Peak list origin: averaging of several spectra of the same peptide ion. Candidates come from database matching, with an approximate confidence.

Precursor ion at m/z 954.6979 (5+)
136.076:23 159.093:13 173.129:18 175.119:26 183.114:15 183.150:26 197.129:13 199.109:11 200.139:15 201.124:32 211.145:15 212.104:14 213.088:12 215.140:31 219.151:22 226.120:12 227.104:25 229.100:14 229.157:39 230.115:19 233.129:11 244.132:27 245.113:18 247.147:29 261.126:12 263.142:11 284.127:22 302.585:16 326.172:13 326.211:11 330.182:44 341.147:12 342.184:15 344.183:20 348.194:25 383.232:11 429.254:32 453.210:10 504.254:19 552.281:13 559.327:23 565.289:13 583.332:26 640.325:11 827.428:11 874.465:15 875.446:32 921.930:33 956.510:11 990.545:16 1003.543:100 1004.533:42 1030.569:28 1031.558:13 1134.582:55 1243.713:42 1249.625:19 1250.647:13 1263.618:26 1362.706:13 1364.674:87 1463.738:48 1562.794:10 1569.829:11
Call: QVQNVSYGTIVNVRPVQIQGGDDSN[Deamidated]VIGAIGGAVLGGFLGNTVGGGTGR, outside chance or QVQNVSYGTIVN[Deamidated]VRPVQIQGGDDSNVIGAIGGAVLGGFLGNTVGGGTGR, outside chance or QVQN[Deamidated]VSYGTIVNVRPVQIQGGDDSNVIGAIGGAVLGGFLGNTVGGGTGR, outside chance
Annotation (top candidate):
- 136.076: Y immonium
- 175.119: y1
- 200.139: a2
- 344.183: y8-NH3 2+
- 453.210: b4-NH3
- 504.254: y6
- 552.281: b5-NH3
- 875.446: y10
- 1249.625: y14
- 1250.647: y14 iso1
- 1362.706: y15

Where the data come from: The sample material stems from Escherichia coli. Acquired with HCD fragmentation.